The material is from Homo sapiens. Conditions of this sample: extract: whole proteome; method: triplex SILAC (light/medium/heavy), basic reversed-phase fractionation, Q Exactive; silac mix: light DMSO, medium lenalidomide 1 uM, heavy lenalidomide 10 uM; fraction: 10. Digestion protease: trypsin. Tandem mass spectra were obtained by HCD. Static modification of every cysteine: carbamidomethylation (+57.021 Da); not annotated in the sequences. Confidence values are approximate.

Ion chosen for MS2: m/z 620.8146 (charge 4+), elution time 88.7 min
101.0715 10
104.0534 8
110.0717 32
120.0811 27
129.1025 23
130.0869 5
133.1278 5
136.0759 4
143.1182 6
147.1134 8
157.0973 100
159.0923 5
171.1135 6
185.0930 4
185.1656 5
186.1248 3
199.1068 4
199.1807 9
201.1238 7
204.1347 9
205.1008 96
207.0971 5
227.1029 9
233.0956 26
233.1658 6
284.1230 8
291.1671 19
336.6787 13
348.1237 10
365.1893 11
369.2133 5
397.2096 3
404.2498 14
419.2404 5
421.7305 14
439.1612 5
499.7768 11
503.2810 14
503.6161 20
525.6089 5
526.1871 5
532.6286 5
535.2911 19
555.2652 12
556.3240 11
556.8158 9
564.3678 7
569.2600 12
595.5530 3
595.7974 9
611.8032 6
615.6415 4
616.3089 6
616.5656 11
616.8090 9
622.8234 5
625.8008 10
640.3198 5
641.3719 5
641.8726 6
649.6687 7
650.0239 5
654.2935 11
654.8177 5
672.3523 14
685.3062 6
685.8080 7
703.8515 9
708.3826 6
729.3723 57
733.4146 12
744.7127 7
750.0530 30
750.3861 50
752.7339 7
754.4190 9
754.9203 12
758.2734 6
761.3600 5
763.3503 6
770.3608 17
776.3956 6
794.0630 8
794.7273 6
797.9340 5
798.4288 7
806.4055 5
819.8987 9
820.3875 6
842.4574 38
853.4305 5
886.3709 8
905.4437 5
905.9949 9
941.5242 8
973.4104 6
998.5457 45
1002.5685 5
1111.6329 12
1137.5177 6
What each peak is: 147.11 (y1), 204.13 (y2), 291.17 (y3), 404.25 (y4), 535.29 (y5), 672.35 (y6), 336.68 (y6²⁺), 729.37 (y7), 365.19 (y7²⁺), 842.46 (y8), 421.73 (y8²⁺), 941.52 (y9), 998.55 (y10), 499.78 (y10²⁺), 1111.63 (y11), 556.32 (y11²⁺), 641.37 (y13²⁺), 754.42 (y15²⁺), 503.28 (y15³⁺), 797.93 (y16²⁺), 750.05 (y22³⁺), 595.55 (y23⁴⁺), 233.10 (b2), 348.12 (b3), 758.27 (b7), 886.37 (b8), 973.41 (b9), 685.31 (b13²⁺), 770.36 (b15²⁺), 819.90 (b16²⁺), 129.10 (y1-H2O), 130.09 (y1-NH3), 186.12 (y2-H2O), 761.36 (b15-H2O²⁺), 205.10 (a2), 616.31 (parent-H2O⁴⁺), 143.12 (int. GL-CO), 157.10 (int. GV), 171.11 (int. GL), 185.09 (int. SP), 199.11 (int. PE-CO), 201.12 (int. LS), 227.10 (int. PE), 284.12 (int. PEG), 397.21 (int. PEGL), 439.16 (int. DADH), 104.05 (M immonium), 110.07 (H immonium), 503.62 (y15³⁺+i), 616.57 (parent-H2O⁴⁺+i), 641.87 (y13²⁺+i), 685.81 (b13²⁺+i), 750.39 (y22³⁺+i), 754.92 (y15²⁺+i), 798.43 (y16²⁺+i)
Hits:
1. TMDADHSKSPEGLLGVLGHMLSGK (confidence 99%)
Modifications: none
Molecular formula: C105H174N30O35S2
Mass error: +3.8 ppm
Share of listed intensity explained: 74%
Order not shown by the fragments: A4-S7, P10-E11, G12-L13